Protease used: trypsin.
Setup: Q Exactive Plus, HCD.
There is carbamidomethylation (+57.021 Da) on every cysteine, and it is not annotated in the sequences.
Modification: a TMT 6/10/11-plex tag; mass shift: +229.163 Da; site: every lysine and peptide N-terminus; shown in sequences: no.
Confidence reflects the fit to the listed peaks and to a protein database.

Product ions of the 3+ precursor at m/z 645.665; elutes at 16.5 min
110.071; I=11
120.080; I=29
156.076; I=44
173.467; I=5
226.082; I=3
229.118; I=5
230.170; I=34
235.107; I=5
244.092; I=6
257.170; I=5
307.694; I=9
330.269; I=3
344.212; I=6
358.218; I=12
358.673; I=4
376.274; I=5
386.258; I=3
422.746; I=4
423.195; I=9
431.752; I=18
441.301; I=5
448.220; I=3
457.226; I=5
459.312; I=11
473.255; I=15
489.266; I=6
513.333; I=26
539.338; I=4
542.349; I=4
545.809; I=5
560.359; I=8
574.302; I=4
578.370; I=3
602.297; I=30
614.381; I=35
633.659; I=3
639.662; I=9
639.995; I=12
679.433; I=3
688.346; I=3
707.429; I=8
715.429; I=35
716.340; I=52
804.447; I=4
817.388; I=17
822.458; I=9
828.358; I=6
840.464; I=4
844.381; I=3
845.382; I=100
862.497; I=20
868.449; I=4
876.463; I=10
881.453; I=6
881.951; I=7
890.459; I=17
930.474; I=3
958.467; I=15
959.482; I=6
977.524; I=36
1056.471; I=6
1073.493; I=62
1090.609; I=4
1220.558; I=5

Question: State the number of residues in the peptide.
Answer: 12 residues long.

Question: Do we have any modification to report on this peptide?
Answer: None.

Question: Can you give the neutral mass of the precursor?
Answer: Multiplying (m/z − 1.00728) by 3 gives a neutral mass of 1933.973 Da.

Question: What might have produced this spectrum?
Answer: NEENEIDFTTKH
Estimated confidence: 99%

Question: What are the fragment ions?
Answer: 845.382 b5, 1073.493 b7, 716.340 b4, 156.076 y1, 977.524 y6, 715.429 y4, 614.381 y3, 230.170 cleaved tag, 602.297 b3, 120.080 immonium F, 513.333 y2, 862.497 y5, 431.752 y5^2, 890.459 b11^2, 817.388 a5, 473.255 b2, 958.467 b6, 358.218 y4^2, 639.995 precursor-NH3^3, 110.071 immonium H, 459.312 int(TK), 639.662 precursor-H2O^3, 307.694 y3^2, 707.429 int(FTTK), 560.359 int(TTK), 881.951 b11-NH3^2, 489.266 y6^2, 344.212 b1, 244.092 int(EN), 828.358 b5-NH3, 881.453 b11-H2O^2, 1056.471 b7-NH3, 1220.558 b8, 441.301 int(TK-H2O), 257.170 y2^2, 545.809 y7^2, 229.118 int(ID), 422.746 y5-H2O^2, 1090.609 y7, 574.302 a3, 542.349 int(TTK-H2O), 688.346 a4, 226.082 int(EN-H2O), 930.474 a6

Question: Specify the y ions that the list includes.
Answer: y1, y2, y3, y4, y5, y6 and y7.

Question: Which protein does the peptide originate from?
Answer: DUF7871 domain-containing protein (CTHT_0044590, G0S953, Chaetomium thermophilum), residues 100 to 111.

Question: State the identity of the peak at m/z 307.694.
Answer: What appears at m/z 307.694 is y3^2, namely the last 3 residues (TKH), charge 2+.

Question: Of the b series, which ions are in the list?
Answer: b1, b2, b3, b4, b5, b6, b7, b8 and b11.